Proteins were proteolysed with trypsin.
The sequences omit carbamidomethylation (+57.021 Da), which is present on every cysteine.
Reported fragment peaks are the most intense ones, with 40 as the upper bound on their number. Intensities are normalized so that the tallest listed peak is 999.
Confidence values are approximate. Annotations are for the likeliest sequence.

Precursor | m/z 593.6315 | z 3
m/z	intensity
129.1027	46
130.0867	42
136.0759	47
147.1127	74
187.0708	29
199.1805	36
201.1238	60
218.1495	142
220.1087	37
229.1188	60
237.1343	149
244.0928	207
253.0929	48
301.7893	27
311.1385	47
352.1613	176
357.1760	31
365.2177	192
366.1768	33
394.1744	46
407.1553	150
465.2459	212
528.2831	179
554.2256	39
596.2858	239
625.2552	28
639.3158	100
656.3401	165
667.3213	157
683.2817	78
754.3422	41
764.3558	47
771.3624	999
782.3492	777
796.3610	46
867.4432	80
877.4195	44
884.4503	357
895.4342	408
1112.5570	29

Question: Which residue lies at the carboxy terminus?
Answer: That is lysine (K).

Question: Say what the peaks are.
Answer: 147.1127 is y1+ +K, 218.1495 is y2+ +A, 365.2177 is y3+ +F, 528.2831 is y4+ +Y, 656.3401 is y5+ +Q, 771.3624 is y6+ +D, 884.4503 is y7+ +I, 1112.5570 is y9+ +DL, 237.1343 is b2+ +VH, 352.1613 is b3+ +D, 465.2459 is b4+ +L, 596.2858 is b5+ +M, 667.3213 is b6+ +A, 782.3492 is b7+ +D, 895.4342 is b8+ +L, 129.1027 is y1-H2O+, 130.0867 is y1-NH3+, 201.1238 is y2-NH3+, 639.3158 is y5-NH3+, 754.3422 is y6-NH3+, 877.4195 is b8-H2O+, 867.4432 is a8+, 187.0708 is int(AD), 229.1188 is int(DL), 244.0928 is int(DQ), 253.0929 is int(HD), 311.1385 is int(YF), 357.1760 is int(IDQ), 366.1768 is int(HDL), 407.1553 is int(DQY), 554.2256 is int(DQYF), 136.0759 is immonium Y

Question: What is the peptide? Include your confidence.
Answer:
  VHDLMADLIDQYFAK (prob. 99%)

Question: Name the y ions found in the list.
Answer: y1, y2, y3, y4, y5, y6, y7 and y9.

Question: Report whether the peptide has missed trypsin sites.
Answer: Zero missed sites.

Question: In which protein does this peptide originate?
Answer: Pyrimidine 5'-nucleotidase (SMACR_01726, A0A8S9A1U0), residues 36 to 50.

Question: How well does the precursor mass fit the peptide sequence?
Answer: The error is +1.0 ppm relative to the theoretical m/z of 593.6309.